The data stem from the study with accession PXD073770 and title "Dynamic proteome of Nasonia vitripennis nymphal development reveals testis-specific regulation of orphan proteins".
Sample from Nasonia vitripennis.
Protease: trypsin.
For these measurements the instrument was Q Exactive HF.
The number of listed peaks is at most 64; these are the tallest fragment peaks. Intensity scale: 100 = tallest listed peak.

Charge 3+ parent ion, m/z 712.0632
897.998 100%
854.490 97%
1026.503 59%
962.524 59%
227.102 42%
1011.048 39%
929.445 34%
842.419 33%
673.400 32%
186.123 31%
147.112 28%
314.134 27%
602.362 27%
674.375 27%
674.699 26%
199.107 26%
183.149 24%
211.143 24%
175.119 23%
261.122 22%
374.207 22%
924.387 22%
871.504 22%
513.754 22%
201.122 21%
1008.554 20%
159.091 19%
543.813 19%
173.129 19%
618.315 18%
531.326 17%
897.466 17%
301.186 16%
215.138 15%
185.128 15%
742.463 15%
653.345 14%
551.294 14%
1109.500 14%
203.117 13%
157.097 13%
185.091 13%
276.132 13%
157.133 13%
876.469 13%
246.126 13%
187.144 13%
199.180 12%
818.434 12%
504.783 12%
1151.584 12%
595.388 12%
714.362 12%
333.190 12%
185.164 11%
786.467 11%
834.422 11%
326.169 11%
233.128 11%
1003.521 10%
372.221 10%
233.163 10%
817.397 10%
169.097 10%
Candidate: IPESPLMRPNAAALAAAATLR
Chance of being right: 90%
Elemental formula: C93H160N28O27S; Monoisotopic mass: 2133.1728 Da; Intensity explained: 36%; Cleavages seen: 8 of 20
Fragment matches: 175.119 = y1, 531.326 = y5, 602.362 = y6, 673.400 = y7, 854.490 = y17(2+), 897.998 = y18(2+), 962.524 = y19(2+), 1011.048 = y20(2+), 211.143 = b2, 372.221 = y3-17, 186.123 = y3-18(2+), 183.149 = a2, 314.134 = PES internal
Probable second peptide in the scan: GKPYLFQC(cam)DPSGAYFAWK (3+), giving 147.112 = y1, 333.190 = y2, 551.294 = y4, 714.362 = y5, 842.419 = y7, 929.445 = y8, 1026.503 = y9, 1109.500 = b9